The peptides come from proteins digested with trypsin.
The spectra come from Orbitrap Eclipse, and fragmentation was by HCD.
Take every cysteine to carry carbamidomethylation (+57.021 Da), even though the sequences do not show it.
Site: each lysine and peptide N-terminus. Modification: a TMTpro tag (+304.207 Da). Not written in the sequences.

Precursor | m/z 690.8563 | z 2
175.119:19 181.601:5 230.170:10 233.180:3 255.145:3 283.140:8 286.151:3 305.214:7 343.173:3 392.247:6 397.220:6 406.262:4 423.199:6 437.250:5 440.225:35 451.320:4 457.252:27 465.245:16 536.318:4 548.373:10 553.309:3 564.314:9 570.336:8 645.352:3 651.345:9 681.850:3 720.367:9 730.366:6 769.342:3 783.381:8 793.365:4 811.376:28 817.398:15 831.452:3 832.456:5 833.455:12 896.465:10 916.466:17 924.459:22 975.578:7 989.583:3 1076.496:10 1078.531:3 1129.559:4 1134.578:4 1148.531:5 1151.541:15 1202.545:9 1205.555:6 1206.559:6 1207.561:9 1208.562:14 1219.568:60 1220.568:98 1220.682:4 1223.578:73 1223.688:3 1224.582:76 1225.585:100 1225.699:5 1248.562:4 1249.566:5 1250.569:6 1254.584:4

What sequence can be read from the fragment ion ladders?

Precursor at m/z 690.8563 and 2+, hence neutral mass 1379.698 Da.

Take water plus a proton (19.018) as the start and read the y series from the C-terminus:
y1 175.119: +156.101 = R
y ion 457.252: +282.133 = a stretch of undetermined residues
y ion 570.336: +113.084 = L/I
y ion 730.366: +160.030 = C(+57.02)
y ion 817.398: +87.032 = S
y ion 916.466: +99.068 = V
Interval from the last y ion to the full peptide (MH+): 464.24 = C(+57.02) with the terminal +304.21

Stepping through the b ions from the N-terminus, beginning from a proton (1.007):
b1 465.245: +464.238 = C(+57.02) with the terminal +304.21
b2 564.314: +99.069 = V
b3 651.345: +87.031 = S
b4 811.376: +160.031 = C(+57.02)
b5 924.459: +113.083 = L/I
b7 1078.531: +154.072 = tentatively G + P, order unknown
Last b ion to whole peptide (MH+, less water): 284.16 = tentatively Q + R, order unknown

Given the precursor mass, the b ion at 1078.531 and the y ion at 175.119 break bonds that are 128.06 apart: Q

Combined: CVSCL{154.072}QR. These steps give only the mass of each gap. L stands for leucine or isoleucine, which have the same mass.

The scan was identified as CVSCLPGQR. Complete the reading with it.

154.072: PG, 154.074 by calculation
Peptide mass: 1379.697 Da (calculated).

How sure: high, 99%
Peak annotations: 175.119 y1; 283.140 int(PGQ); 286.151 y2-NH3; 305.214 intact tag; 343.173 y3-NH3; 437.250 a1; 440.225 y4-NH3; 457.252 y4; 465.245 b1; 536.318 a2; 553.309 y5-NH3; 564.314 b2; 570.336 y5; 651.345 b3; 681.850 precursor-H2O(2+); 730.366 y6; 783.381 a4; 793.365 b4-H2O; 811.376 b4; 817.398 y7; 896.465 a5; 916.466 y8; 924.459 b5; 1078.531 b7